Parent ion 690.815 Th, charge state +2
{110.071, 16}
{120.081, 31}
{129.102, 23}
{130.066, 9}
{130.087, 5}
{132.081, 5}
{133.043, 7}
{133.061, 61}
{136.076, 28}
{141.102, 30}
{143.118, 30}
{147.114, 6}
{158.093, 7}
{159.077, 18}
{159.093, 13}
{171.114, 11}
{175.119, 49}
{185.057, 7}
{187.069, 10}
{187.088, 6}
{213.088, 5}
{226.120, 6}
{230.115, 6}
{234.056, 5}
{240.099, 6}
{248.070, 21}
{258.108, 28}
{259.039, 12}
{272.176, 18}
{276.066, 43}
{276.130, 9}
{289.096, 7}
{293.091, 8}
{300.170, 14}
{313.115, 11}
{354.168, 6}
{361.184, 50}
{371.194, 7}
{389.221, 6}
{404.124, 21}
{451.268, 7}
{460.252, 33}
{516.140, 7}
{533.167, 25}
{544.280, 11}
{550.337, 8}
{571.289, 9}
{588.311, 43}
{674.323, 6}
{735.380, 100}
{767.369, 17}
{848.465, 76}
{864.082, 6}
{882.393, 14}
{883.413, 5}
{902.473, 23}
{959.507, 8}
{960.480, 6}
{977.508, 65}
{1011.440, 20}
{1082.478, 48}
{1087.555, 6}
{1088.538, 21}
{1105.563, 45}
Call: DC(cam)QELFQVGER, probability 0.99
Bonds covered: 8 of 10
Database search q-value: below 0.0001
From protein: Angiopoietin-related protein 4 (ANGPTL4, Q9BY76)
Residues: 187-197
Species: Homo sapiens
Stretches of unproven order: D1-C2, G9-E10
Matched peaks: 175.119 [y1] | 361.184 [y3] | 460.252 [y4] | 588.311 [y5] | 735.380 [y6] | 848.465 [y7] | 977.508 [y8] | 1105.563 [y9] | 276.066 [b2] | 404.124 [b3] | 533.167 [b4] | 158.093 [y1-NH3] | 571.289 [y5-NH3] | 960.480 [y8-NH3] | 1087.555 [y9-H2O] | 1088.538 [y9-NH3] | 544.280 [y9-H2O++] | 516.140 [b4-NH3] | 248.070 [a2] | 230.115 [internal QE-CO] | 240.099 [internal QE-H2O] | 258.108 [internal QE] | 289.096 [internal C(cam)Q] | 371.194 [internal QEL] | 389.221 [internal LFQ] | 120.081 [immonium F] | 133.043 [immonium C(cam)]

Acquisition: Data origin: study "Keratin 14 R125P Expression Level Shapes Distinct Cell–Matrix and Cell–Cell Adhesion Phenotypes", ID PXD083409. The sample under study is from Homo sapiens. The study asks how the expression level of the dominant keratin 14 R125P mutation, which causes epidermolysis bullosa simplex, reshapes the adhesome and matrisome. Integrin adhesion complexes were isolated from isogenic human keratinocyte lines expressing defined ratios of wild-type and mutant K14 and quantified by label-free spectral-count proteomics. Conditions of this sample: material: integrin adhesion complexes from keratinocytes; time: 72 h culture; extract: DTBP-crosslinked integrin adhesion complex isolation, in-gel trypsin digestion. enzyme=trypsin. Data were collected on Q Exactive HF.